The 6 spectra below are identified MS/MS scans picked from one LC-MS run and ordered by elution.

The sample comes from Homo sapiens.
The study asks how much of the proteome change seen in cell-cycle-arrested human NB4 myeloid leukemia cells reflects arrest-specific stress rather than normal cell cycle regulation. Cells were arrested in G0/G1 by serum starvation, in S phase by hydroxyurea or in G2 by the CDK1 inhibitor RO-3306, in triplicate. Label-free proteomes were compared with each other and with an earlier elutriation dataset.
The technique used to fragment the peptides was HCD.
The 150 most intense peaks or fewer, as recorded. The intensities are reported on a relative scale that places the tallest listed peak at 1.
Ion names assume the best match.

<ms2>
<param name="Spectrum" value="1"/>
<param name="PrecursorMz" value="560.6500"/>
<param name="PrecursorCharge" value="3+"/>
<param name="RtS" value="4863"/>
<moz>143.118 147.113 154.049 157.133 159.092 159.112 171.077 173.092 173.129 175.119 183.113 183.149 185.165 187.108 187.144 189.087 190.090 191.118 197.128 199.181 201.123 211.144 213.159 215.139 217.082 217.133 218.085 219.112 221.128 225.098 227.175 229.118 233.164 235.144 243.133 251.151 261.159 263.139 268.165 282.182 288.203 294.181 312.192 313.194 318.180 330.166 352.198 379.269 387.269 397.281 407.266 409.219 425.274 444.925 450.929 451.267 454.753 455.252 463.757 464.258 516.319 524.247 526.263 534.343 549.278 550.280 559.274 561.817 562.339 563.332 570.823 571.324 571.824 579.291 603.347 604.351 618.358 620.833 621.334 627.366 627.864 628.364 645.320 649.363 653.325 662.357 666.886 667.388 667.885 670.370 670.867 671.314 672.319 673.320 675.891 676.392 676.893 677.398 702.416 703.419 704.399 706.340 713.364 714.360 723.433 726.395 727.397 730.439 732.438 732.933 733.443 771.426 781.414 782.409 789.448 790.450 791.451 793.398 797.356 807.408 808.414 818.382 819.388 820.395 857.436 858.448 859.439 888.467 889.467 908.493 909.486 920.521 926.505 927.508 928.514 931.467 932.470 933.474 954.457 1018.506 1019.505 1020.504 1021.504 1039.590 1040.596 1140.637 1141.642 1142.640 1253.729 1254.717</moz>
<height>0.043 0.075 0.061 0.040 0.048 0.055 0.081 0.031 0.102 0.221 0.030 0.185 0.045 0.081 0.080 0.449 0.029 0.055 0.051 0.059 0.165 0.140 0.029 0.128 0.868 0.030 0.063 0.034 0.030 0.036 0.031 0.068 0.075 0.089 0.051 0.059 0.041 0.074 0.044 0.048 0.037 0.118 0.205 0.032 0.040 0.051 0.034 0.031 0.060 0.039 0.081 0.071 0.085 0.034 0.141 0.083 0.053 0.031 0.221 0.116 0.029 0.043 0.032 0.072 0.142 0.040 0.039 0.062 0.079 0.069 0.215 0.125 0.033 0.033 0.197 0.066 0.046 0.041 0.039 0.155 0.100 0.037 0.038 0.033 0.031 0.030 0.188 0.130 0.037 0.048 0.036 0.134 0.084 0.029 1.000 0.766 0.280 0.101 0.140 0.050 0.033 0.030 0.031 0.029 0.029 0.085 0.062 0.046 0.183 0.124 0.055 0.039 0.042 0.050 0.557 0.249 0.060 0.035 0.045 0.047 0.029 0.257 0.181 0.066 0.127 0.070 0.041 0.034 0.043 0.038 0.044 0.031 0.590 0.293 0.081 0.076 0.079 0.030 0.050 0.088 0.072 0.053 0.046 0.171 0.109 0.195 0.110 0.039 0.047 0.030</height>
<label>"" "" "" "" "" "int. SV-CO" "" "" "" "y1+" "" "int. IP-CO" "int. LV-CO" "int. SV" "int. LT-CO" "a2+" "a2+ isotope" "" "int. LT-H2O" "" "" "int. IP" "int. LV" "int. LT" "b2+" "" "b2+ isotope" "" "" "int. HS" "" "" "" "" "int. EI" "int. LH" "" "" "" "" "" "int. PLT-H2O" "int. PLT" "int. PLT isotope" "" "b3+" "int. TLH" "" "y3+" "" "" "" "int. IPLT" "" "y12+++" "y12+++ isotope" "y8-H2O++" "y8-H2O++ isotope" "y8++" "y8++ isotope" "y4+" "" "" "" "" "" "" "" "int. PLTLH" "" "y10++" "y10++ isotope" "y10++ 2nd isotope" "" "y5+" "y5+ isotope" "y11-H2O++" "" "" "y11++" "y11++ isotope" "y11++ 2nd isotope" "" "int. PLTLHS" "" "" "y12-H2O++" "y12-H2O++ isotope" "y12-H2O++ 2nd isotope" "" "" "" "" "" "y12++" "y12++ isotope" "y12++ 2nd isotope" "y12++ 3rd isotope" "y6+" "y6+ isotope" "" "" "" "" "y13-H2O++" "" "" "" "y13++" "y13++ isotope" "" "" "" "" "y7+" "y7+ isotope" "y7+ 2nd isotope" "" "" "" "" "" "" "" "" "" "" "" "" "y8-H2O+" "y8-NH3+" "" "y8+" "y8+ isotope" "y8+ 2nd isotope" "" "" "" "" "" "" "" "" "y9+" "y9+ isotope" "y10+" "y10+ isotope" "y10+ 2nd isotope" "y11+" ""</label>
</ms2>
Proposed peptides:
  SEIPLTLHSVSELVR | very strong
Theoretical neutral mass: 1678.9254 Da | Backbone bonds with an ion: 12 of 14 | From protein: Tyrosine-protein kinase BAZ1B (BAZ1B, Q9UIG0)

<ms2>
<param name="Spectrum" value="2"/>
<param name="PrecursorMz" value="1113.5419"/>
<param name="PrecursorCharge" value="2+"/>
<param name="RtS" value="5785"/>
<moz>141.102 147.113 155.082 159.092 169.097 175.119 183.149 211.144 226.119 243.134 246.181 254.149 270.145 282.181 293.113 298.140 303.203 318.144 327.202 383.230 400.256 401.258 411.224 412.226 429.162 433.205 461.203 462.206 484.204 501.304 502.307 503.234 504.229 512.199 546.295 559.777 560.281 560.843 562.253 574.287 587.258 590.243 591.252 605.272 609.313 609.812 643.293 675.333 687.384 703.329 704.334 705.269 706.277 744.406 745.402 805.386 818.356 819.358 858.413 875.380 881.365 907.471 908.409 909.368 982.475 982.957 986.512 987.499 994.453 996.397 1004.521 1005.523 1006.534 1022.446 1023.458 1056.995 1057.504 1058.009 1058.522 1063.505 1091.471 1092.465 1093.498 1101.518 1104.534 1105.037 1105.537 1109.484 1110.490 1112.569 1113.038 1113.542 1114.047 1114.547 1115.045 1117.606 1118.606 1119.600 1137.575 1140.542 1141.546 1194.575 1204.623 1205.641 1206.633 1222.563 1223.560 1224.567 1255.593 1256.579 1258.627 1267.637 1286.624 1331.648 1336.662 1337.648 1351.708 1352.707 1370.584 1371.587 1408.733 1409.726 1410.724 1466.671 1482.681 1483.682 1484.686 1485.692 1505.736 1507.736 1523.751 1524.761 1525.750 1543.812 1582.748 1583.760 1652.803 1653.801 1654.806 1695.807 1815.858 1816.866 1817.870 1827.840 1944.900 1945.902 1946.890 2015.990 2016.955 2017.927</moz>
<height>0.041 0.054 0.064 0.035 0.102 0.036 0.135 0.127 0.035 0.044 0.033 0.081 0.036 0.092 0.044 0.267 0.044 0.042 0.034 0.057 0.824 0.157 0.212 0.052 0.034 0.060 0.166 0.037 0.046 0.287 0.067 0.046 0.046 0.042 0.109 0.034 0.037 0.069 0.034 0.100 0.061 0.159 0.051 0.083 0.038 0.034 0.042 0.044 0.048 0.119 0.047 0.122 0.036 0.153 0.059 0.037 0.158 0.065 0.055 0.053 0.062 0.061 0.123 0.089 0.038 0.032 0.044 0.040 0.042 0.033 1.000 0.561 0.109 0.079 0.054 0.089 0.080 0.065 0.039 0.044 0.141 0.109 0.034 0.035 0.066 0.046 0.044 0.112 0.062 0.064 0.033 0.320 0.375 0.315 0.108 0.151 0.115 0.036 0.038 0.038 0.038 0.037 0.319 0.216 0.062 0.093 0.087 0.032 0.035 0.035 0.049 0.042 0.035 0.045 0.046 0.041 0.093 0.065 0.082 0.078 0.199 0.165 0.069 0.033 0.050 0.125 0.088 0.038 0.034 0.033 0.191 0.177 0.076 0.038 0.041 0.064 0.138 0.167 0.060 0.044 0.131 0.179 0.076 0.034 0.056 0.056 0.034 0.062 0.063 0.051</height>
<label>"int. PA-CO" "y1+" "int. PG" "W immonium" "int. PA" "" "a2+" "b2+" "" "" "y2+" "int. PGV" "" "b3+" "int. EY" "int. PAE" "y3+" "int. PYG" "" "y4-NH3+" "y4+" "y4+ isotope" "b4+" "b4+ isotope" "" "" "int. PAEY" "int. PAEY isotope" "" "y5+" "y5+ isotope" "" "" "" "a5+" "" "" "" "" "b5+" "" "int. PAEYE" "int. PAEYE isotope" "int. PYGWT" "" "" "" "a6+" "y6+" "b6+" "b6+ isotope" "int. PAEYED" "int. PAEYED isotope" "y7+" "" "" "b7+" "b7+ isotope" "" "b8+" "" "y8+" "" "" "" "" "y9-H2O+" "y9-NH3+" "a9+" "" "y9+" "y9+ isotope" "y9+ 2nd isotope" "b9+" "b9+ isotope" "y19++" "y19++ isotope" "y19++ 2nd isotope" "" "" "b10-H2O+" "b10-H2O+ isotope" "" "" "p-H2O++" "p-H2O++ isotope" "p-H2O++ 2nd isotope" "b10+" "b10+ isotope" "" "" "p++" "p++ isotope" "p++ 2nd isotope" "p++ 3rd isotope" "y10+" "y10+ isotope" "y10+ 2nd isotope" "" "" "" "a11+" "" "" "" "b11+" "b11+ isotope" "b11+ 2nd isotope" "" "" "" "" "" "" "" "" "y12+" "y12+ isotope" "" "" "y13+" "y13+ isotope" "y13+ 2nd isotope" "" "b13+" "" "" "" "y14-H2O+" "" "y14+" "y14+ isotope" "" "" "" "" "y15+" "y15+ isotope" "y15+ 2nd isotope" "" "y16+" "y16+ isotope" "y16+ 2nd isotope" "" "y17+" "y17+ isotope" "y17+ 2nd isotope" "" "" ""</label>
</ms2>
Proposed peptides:
  LPAEYEDGFSLPYGWTPGVK | very strong
Theoretical neutral mass: 2225.0681 Da | Backbone bonds with an ion: 19 of 19 | From protein: Myeloperoxidase (MPO, P05164)

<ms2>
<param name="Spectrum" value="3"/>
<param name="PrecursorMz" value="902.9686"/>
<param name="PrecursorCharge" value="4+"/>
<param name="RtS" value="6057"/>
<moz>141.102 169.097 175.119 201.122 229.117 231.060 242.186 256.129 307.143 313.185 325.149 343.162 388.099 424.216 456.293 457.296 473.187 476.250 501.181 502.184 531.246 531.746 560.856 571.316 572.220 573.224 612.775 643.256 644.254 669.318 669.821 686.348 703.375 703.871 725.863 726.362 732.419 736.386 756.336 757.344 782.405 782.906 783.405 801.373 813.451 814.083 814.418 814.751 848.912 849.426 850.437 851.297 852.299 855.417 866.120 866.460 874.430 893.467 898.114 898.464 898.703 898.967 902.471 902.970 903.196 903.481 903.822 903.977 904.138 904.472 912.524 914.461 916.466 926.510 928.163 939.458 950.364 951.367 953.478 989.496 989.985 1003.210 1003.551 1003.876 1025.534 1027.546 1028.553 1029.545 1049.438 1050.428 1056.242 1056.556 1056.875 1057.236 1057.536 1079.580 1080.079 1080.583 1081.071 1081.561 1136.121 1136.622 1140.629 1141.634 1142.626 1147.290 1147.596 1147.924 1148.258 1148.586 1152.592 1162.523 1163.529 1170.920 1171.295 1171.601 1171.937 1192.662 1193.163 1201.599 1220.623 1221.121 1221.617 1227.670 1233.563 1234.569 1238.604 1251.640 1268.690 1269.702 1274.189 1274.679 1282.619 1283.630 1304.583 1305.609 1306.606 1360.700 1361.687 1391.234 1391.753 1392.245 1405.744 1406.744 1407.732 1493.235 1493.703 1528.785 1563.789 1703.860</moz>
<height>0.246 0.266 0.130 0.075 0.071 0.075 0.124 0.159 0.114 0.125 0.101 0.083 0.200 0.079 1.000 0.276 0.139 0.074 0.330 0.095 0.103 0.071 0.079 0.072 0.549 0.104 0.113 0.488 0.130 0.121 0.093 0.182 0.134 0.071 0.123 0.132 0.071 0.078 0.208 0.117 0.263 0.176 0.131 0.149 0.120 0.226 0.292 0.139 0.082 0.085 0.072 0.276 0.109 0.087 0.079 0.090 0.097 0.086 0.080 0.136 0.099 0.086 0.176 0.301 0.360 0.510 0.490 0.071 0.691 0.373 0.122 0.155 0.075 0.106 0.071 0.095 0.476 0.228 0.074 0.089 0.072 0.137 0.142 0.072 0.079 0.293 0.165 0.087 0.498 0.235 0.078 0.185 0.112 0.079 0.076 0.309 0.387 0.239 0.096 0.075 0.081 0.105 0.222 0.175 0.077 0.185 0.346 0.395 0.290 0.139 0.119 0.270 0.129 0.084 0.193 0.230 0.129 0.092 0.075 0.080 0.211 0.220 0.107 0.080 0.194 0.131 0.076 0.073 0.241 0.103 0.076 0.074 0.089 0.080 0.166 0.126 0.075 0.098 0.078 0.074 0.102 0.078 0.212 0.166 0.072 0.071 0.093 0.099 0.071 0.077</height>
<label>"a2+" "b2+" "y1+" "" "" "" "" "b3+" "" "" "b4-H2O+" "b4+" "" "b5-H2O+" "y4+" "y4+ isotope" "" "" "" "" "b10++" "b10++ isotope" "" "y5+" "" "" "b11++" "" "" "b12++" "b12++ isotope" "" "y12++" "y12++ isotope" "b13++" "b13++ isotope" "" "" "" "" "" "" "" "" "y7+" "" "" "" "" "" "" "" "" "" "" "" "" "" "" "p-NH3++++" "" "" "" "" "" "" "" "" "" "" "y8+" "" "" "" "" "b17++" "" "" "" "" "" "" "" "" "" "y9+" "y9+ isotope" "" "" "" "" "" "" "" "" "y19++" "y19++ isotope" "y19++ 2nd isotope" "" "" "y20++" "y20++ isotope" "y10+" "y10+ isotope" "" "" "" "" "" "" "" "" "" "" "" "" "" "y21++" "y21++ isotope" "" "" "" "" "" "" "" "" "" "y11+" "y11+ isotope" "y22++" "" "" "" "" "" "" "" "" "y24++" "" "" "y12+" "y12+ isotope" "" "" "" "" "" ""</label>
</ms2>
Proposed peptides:
  PASSVC(cam)PQPHYLLPDTNVLLHQIDVLEDPAIR via the M+1 peak | strong
Theoretical neutral mass: 3606.8505 Da | Backbone bonds with an ion: 18 of 31 | From protein: Exosome complex exonuclease RRP44 (DIS3, Q9Y2L1)

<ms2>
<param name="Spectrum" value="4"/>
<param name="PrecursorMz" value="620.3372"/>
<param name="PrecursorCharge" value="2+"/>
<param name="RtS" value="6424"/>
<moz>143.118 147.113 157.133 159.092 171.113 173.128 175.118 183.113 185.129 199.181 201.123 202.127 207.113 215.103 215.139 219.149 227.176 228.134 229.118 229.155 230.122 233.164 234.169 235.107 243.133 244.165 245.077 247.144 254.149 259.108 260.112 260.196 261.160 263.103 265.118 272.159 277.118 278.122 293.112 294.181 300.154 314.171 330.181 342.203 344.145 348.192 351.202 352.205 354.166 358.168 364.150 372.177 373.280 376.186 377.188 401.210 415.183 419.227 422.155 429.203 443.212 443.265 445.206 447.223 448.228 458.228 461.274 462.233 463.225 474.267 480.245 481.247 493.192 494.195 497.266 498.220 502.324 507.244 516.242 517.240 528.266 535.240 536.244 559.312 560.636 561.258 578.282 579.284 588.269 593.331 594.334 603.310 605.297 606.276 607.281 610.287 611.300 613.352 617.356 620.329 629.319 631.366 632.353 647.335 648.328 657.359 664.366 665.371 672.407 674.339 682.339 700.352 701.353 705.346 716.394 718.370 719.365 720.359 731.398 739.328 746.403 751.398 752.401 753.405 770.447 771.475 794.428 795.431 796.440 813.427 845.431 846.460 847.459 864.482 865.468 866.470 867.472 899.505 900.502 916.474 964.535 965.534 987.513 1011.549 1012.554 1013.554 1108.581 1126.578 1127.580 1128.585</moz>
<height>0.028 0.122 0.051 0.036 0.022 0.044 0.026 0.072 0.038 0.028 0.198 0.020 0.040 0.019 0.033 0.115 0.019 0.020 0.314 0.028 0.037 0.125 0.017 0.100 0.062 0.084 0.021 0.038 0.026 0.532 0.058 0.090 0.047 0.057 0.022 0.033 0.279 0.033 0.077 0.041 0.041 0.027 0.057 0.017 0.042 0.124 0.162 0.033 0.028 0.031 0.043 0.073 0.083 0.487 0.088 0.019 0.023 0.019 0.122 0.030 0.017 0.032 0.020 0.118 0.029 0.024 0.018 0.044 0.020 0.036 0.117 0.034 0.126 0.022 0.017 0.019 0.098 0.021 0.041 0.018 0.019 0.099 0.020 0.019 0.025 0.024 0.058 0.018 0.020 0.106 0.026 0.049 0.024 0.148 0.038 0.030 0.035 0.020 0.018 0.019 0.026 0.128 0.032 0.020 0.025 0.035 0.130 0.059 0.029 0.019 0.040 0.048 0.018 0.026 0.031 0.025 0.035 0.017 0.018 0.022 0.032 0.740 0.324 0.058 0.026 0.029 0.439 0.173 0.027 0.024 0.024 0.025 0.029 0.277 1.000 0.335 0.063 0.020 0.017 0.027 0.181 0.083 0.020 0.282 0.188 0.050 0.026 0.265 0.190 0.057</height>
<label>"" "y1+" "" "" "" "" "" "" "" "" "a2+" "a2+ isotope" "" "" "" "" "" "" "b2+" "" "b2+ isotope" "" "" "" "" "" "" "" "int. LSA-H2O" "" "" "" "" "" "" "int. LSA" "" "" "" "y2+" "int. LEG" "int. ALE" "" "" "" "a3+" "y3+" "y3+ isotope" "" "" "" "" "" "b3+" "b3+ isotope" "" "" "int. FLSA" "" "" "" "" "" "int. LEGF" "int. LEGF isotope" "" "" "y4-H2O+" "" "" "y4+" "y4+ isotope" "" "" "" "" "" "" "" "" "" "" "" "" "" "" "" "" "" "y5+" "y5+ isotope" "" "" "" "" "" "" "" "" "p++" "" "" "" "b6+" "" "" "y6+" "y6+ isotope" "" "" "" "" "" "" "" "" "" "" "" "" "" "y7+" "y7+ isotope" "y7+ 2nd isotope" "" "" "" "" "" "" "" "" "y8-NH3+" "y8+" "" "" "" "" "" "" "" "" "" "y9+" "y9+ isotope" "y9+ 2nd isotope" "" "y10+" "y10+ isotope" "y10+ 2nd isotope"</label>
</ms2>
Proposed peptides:
  IDFLSALEGFK | very strong
Theoretical neutral mass: 1238.6547 Da | Backbone bonds with an ion: 10 of 10 | From protein: DNA mismatch repair protein Msh6 (MSH6, P52701)

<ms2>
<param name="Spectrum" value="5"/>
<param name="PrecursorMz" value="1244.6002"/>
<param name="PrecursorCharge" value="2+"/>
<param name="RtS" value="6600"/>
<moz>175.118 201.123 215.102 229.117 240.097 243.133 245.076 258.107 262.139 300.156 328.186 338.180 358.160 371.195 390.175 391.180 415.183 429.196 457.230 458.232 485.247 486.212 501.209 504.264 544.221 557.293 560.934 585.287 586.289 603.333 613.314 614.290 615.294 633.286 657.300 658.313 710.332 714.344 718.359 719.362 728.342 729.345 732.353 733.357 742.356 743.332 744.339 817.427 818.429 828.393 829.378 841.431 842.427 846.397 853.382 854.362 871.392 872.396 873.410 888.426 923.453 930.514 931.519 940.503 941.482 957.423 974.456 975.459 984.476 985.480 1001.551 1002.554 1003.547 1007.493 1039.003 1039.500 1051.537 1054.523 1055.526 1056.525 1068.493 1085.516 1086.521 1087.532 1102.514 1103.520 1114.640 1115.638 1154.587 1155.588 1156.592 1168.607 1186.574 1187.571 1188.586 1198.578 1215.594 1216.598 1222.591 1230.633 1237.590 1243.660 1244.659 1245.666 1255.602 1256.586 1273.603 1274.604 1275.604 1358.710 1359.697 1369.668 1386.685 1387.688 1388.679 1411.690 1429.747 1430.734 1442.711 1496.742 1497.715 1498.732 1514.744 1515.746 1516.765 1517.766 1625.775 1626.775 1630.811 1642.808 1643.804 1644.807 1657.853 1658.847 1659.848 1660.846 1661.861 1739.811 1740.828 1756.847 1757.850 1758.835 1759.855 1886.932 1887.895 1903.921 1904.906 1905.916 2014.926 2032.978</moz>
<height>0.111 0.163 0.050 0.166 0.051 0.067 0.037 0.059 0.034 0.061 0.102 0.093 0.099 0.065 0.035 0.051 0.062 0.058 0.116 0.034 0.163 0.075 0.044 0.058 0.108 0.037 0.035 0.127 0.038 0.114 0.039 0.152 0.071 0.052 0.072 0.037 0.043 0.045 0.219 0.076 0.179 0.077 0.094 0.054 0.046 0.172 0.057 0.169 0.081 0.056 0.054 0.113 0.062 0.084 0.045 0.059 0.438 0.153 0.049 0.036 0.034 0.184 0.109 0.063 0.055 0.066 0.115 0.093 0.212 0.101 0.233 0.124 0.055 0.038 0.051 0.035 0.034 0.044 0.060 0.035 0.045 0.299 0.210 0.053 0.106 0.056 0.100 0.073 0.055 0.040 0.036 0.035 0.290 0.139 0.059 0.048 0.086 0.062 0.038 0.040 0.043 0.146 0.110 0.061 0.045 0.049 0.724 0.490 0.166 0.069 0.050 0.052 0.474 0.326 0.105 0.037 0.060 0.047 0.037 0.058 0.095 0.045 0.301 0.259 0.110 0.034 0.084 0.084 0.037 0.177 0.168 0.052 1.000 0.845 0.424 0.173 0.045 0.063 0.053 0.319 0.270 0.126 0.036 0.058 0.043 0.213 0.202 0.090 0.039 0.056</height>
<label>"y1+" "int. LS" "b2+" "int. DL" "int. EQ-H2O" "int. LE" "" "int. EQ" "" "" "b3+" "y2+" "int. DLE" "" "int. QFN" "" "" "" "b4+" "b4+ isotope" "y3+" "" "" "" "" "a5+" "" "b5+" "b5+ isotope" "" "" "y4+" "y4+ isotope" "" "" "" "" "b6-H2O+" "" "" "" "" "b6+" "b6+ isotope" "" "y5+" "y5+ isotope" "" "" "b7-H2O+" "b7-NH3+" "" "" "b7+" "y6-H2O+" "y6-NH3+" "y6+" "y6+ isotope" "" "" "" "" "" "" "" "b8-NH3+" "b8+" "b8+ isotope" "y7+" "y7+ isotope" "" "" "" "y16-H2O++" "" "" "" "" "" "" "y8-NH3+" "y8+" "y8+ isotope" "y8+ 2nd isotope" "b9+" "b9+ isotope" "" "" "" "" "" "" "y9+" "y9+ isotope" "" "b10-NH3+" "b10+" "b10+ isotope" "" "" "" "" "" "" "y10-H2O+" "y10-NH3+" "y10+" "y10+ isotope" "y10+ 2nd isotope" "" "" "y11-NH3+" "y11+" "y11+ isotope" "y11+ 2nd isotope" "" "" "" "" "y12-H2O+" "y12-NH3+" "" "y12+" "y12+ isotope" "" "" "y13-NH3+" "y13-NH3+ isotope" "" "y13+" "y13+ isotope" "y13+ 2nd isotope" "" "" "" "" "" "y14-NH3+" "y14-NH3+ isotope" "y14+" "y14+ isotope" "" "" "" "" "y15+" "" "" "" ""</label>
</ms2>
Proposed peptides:
  VDLEQFNQQLSTTIQEEFYR | very strong
Theoretical neutral mass: 2487.1918 Da | Backbone bonds with an ion: 18 of 19 | From protein: DNA replication licensing factor MCM6 (MCM6, Q14566)

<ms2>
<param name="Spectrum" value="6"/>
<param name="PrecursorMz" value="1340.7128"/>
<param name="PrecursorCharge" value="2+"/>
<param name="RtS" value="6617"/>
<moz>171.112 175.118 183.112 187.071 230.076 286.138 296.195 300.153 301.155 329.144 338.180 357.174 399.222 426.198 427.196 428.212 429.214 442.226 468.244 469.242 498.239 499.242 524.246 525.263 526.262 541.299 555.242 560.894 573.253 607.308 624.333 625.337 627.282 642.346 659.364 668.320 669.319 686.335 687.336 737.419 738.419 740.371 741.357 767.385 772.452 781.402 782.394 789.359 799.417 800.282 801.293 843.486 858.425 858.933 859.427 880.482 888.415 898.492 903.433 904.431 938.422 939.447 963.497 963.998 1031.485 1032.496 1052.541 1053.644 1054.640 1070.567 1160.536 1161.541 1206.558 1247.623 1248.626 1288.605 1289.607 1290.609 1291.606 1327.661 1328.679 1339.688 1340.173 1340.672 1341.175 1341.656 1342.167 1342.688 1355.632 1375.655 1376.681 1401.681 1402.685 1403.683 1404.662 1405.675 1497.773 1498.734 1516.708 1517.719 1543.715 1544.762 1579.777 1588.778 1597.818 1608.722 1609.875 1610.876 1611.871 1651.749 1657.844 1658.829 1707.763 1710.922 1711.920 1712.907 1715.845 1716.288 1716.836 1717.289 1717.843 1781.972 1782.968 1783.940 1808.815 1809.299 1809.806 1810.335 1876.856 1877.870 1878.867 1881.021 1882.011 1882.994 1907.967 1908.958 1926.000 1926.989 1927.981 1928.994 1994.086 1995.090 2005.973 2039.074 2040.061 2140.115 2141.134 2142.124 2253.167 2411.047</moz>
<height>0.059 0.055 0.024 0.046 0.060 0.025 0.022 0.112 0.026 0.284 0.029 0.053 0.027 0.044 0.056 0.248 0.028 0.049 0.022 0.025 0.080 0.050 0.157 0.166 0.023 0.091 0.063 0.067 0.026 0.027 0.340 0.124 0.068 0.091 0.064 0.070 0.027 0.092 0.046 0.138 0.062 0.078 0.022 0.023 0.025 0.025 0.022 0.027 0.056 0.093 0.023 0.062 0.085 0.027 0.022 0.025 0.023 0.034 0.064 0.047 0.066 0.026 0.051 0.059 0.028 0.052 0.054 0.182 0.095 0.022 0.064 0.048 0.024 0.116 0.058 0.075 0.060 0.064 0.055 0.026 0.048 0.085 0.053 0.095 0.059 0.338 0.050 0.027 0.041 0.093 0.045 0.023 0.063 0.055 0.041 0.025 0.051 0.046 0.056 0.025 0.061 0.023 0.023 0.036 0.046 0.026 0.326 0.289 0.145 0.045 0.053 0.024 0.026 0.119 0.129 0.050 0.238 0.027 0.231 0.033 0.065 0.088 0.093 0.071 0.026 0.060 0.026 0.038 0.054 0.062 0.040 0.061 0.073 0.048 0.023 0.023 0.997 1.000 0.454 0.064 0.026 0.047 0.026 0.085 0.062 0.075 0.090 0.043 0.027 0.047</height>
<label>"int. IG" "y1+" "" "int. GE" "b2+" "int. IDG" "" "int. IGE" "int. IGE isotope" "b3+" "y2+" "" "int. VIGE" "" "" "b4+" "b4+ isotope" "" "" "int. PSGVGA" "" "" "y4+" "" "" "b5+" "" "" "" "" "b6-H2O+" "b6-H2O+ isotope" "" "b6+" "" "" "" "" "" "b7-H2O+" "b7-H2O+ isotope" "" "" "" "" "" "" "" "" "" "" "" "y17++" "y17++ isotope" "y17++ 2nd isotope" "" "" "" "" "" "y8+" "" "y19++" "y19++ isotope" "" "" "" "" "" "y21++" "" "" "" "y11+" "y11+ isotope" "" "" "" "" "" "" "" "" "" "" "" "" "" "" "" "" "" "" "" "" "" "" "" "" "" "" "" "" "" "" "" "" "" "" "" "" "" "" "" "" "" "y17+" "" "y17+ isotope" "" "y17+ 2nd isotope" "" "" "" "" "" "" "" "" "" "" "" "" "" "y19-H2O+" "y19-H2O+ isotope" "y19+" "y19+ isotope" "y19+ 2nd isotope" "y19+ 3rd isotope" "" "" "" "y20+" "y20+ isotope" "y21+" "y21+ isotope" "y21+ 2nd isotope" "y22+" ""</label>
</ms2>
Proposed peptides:
  NDVVITIPLPSGVGAPVIGEIDGEYR | strong
Theoretical neutral mass: 2679.4119 Da | Backbone bonds with an ion: 12 of 25 | From protein: Coatomer subunit delta (ARCN1, P48444)